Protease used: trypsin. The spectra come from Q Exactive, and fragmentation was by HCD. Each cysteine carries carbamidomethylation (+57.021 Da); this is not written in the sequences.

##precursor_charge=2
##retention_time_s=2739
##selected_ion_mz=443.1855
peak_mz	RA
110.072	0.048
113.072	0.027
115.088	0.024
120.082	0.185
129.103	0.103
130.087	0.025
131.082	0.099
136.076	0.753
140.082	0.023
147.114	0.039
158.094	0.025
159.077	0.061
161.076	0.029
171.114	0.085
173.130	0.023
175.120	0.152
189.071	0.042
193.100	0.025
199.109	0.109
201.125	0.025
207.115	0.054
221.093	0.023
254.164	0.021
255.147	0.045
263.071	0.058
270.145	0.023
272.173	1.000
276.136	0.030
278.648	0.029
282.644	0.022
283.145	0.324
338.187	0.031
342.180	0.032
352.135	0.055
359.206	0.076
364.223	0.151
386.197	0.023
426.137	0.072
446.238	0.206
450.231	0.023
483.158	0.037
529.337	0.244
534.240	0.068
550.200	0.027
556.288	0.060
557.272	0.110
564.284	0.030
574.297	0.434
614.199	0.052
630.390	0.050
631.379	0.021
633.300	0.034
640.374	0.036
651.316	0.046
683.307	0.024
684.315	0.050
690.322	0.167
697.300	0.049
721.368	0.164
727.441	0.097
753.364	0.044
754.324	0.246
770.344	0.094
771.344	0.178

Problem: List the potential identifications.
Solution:
1. MGYM(ox)DPR (prob. 99%)

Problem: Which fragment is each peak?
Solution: 136.076 is immonium Y, 158.094 is y(1)-NH3, 161.076 is a(2), 175.120 is y(1), 189.071 is b(2), 254.164 is y(2)-H2O, 255.147 is y(2)-NH3, 272.173 is y(2), 352.135 is b(3), 426.137 is int(YM(ox)D), 483.158 is int(GYM(ox)D), 534.240 is y(4), 550.200 is b(5)-CH4SO, 614.199 is b(5), 633.300 is y(5)-CH4SO, 690.322 is y(6)-CH4SO, 697.300 is y(5), 754.324 is y(6)

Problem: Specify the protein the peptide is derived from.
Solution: Splicing factor, proline- and glutamine-rich (SFPQ, P23246), residues 600 to 606.

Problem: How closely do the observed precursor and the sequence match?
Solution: The expected m/z is 443.1833, making the error +4.9 ppm.

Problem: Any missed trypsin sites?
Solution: No site was missed.